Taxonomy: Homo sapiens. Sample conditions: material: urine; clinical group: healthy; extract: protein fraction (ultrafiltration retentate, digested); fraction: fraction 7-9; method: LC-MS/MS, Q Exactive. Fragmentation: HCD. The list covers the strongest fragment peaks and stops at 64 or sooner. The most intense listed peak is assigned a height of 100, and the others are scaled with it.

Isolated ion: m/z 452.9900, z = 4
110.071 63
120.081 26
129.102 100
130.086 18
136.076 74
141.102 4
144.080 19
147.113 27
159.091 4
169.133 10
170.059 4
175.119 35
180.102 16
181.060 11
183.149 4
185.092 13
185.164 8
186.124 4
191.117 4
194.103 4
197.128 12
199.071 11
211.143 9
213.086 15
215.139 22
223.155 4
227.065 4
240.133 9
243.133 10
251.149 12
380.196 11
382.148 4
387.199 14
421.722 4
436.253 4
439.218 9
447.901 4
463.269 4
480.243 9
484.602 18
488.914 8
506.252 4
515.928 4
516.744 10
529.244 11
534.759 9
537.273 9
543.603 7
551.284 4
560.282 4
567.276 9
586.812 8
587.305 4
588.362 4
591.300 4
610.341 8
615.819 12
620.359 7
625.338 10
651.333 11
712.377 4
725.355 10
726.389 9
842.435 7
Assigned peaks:
ion	m/z
y1-H2O	129.102
y1-NH3	130.086
Y immonium	136.076
y1	147.113
a2	215.139
b2	243.133
y6²⁺	421.722
y12³⁺	484.602
y4	551.284
y10-CH4SO²⁺	588.362
y10²⁺	620.359
y12²⁺	726.389
y6	842.435
Suggested sequence: LEDPDGKVLYKEM(+15.99)KK [fairly high, 90%]
Mods: oxidation on M13
Molecular formula: C80H133N19O26S
Monoisotopic mass: 1807.9390 Da
Precursor mass error: -4.5 ppm
Backbone bonds with an ion: 6 of 14
Species: Homo sapiens
Residues the ladder does not order: L1-E2, P4-D5, G6-L9, Y10-K11, E12-K14